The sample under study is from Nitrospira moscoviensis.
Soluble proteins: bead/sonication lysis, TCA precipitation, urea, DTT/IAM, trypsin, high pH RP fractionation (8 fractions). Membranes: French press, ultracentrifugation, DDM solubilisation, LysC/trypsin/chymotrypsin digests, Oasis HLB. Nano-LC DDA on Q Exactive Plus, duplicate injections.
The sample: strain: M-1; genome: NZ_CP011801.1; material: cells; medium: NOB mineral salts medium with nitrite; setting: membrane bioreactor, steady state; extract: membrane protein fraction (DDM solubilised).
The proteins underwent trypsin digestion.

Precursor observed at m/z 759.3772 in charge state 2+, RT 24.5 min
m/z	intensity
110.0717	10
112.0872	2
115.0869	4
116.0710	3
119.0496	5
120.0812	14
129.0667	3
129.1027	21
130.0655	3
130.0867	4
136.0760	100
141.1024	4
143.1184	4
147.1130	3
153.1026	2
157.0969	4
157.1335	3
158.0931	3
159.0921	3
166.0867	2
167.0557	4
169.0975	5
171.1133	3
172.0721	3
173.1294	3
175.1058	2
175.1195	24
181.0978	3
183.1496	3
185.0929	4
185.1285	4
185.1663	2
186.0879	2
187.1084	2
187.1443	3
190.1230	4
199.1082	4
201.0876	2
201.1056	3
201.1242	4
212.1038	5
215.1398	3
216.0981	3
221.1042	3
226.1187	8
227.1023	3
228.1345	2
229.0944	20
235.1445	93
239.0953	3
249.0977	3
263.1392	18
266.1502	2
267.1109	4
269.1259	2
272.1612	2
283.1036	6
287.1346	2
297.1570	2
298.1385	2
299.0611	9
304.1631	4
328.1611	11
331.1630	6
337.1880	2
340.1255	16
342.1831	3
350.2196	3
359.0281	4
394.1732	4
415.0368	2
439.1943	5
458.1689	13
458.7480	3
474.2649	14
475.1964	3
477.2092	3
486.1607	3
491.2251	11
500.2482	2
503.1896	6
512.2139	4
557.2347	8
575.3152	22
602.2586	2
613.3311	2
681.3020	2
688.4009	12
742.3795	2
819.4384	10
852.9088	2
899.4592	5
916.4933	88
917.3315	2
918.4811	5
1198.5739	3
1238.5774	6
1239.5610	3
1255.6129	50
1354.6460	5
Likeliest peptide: YVGD[Dehydrated]GQPMITGLER - high, 85%
Elemental formula: C66H104N18O21S
Error: +3.6 ppm
Matched intensity: 64%
From protein: Small ribosomal subunit protein uS8 (rpsH, A0A0K2G9M0)
Protein positions: 65-78
Taxon: Nitrospira moscoviensis
Measured neutral mass: 1516.740 Da
Residues whose order the peaks leave open: Y1-V2, G3-Q6, G11-L12
Marked peaks: 175.1195 is y1, 304.1631 is y2, 474.2649 is y4, 575.3152 is y5, 688.4009 is y6, 819.4384 is y7, 916.4933 is y8, 458.7480 is y8²⁺, 1255.6129 is y12, 263.1392 is b2, 602.2586 is b6, 158.0931 is y1-NH3, 287.1346 is y2-NH3, 899.4592 is y8-NH3, 1238.5774 is y12-NH3, 681.3020 is b7-H2O, 235.1445 is a2, 129.1027 is VG-CO internal, 143.1184 is GL-CO internal, 157.0969 is VG internal, 171.1133 is GL internal, 186.0879 is GQ internal, 187.1443 is IT-CO internal, 215.1398 is IT internal, 226.1187 is QP internal, 272.1612 is ITG internal, 283.1036 is D[Dehydrated]GQ internal, 340.1255 is GD[Dehydrated]GQ internal, 342.1831 is PMI internal, 112.0872 is immonium R-NH3, 136.0760 is immonium Y